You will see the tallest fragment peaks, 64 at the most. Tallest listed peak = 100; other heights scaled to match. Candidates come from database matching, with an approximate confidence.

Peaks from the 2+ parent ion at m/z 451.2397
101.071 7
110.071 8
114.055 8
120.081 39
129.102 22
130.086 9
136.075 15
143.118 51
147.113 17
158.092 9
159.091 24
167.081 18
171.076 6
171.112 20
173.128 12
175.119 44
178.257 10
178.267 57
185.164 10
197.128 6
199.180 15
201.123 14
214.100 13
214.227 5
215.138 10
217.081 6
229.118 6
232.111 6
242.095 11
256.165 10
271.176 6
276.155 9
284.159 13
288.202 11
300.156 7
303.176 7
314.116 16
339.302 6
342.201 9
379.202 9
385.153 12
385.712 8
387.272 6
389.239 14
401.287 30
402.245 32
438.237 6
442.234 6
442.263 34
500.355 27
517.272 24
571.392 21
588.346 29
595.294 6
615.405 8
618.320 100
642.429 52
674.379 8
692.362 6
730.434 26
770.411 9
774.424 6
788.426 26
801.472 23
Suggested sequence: (+42.01)-AGLTDVQR
Confidence in the match: 99%
Modifications: acetylation on the N-terminus
Elemental formula: C37H64N12O14
Calculated monoisotopic mass: 900.4665 Da
Precursor error: -1.8 ppm
Matched intensity: 28%
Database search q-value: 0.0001
Source protein: Dynactin subunit 3 (DCTN3, A0A2I3M6D6)
Protein positions: 2-9
Assigned peaks: 618.320: y_5; 175.119: y_1; 402.245: y_3; 788.426: y_7; 517.272: y_4; 284.159: b_3; 256.165: a_3; 770.411: y_7-H2O; 158.092: y_1-NH3; 385.712: y_7-H2O++; 114.055: b_1; 101.071: imm. Q; 303.176: y_2; 442.234: prec-H2O++; 171.076: b_2

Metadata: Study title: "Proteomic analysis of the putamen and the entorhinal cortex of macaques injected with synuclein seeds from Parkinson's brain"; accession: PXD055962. The protease here was trypsin. Spectra were acquired by HCD fragmentation; the instrument was Orbitrap Fusion Lumos.